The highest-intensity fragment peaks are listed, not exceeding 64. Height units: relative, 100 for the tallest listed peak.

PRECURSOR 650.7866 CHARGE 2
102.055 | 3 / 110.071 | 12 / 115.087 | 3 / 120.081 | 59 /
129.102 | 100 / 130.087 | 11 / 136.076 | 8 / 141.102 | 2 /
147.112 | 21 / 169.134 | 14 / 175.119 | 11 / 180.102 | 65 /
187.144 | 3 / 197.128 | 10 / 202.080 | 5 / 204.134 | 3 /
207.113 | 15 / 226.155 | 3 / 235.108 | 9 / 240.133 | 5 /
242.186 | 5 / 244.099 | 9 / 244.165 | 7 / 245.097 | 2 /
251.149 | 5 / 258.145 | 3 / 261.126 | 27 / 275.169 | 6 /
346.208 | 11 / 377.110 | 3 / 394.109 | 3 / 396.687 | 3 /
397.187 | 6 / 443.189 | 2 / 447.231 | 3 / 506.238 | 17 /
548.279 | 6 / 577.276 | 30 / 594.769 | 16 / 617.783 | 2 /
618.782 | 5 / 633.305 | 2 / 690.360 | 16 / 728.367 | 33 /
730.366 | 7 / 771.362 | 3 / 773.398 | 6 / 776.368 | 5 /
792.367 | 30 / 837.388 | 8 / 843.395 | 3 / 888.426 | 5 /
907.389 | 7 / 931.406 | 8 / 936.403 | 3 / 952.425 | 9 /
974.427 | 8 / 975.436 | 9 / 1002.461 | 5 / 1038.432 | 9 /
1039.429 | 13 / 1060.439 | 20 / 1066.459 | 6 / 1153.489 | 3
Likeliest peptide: FSNDM[Oxidation]IAC[Carbamidomethyl]AQK (prob. 0.99)
Modifications: oxidation on M5 and carbamidomethylation on C8
Chemical formula: C53H85N15O19S2
Explained intensity: 46%
Backbone bonds with an ion: 10 of 10
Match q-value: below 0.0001
Source protein: Uncharacterized protein (A0A7M7Q3P4)
Protein positions: 1024-1034
Protein's organism: Nasonia vitripennis
Interpreted peaks: [(120.081, "imm(F)"), (129.102, "y1-H2O"), (130.087, "y1-NH3"), (147.112, "y1"), (207.113, "a2"), (235.108, "b2"), (258.145, "y2-NH3"), (275.169, "y2"), (346.208, "y3"), (377.110, "NDM[Oxidation] internal"), (506.238, "y4"), (577.276, "y5"), (618.782, "prec-CH4SO++"), (690.360, "y6"), (773.398, "y7-CH4SO"), (837.388, "y7"), (888.426, "y8-CH4SO"), (952.425, "y8"), (1002.461, "y9-CH4SO"), (1066.459, "y9"), (1153.489, "y10")]
Further peaks fit a co-eluting peptide: LM[Oxidation]MDPM[Oxidation]TGTNR, charge 2, m/z 649.78; its peaks: y1 175.119, b2 261.126, y4 447.231, y5 548.279, y7 792.367, y8 907.389, y9 1038.432

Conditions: In terms of species, the sample is from Nasonia vitripennis. Digestion protease: trypsin. Run on Q Exactive HF.